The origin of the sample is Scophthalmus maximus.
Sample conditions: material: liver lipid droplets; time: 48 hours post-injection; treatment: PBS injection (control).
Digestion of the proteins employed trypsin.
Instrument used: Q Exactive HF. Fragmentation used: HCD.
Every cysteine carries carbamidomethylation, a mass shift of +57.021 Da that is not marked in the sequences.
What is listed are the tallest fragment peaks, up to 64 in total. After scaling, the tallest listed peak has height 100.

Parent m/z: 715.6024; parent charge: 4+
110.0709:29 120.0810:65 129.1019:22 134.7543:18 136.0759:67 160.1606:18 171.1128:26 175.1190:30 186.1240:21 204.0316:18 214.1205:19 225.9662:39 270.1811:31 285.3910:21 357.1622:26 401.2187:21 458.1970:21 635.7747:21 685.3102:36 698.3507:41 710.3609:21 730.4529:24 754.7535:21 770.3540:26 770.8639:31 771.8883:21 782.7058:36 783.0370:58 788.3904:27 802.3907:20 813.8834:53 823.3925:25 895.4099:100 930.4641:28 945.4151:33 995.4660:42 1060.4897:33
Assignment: IGVMLPMQTVYSGITSHVHVQMCDR
How sure: probable
Mods: only the fixed ones; Theoretical neutral mass: 2858.3700 Da; Matched intensity: 52%; Bonds covered: 11 of 24; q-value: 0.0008; Observed mass: 2858.380 Da; Residues whose order the peaks leave open: I1-G2, P6-Q8, T9-V10, G13-I14, T15-V18, H19-D24
Peaks accounted for:
110.0709 29 imm(H)
120.0810 65 ?
129.1019 22 ?
134.7543 18 ?
136.0759 67 imm(Y)
160.1606 18 ?
171.1128 26 b(2)
175.1190 30 y(1)
186.1240 21 ?
204.0316 18 ?
214.1205 19 ?
225.9662 39 ?
270.1811 31 b(3)
285.3910 21 ?
357.1622 26 int. PMQ
401.2187 21 b(4)
458.1970 21 ?
635.7747 21 ?
685.3102 36 y(11)++
698.3507 41 ?
710.3609 21 ?
730.4529 24 ?
754.7535 21 ?
770.3540 26 y(13)++
770.8639 31 ?
771.8883 21 ?
782.7058 36 y(20)+++
783.0370 58 y(20)+++ iso1
788.3904 27 ?
802.3907 20 ?
813.8834 53 y(14)++
823.3925 25 ?
895.4099 100 y(15)++
930.4641 28 ?
945.4151 33 y(7)
995.4660 42 y(17)++
1060.4897 33 ?